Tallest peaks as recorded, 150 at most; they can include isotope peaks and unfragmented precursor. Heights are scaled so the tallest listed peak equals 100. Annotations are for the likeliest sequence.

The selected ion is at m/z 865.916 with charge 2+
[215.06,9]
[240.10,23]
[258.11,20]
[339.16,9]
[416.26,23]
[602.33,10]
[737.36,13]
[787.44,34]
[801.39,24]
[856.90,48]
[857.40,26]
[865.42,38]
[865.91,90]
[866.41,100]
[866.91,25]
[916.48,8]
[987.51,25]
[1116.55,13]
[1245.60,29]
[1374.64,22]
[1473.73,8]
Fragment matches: 866.41 [precursor(2+) iso1]; 865.91 [precursor(2+)]; 856.90 [precursor-H2O(2+)]; 787.44 [y7]; 1245.60 [y11]; 857.40 [precursor-H2O(2+) iso1]; 987.51 [y9]; 866.91 [precursor(2+) iso2]; 801.39 [y14(2+)]; 416.26 [y3]; 240.10 [b2-H2O]; 1374.64 [y12]; 258.11 [b2]; 737.36 [y13(2+)]; 1116.55 [y10]; 602.33 [y5]; 339.16 [b3-H2O]; 916.48 [y8]; 1473.73 [y13]
Sequence: EQVEEEAEGKADLQR (prob. 99%)
Mods: none
Elemental formula: C70H115N21O30
Calculated monoisotopic mass: 1729.8119 Da
Backbone bonds with an ion: 10 of 14
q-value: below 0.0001
Residues whose order the peaks leave open: G9-K10, A11-D12, L13-R15

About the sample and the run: Species: Nasonia vitripennis. Enzymatic digestion was performed using trypsin. Recorded on Q Exactive HF.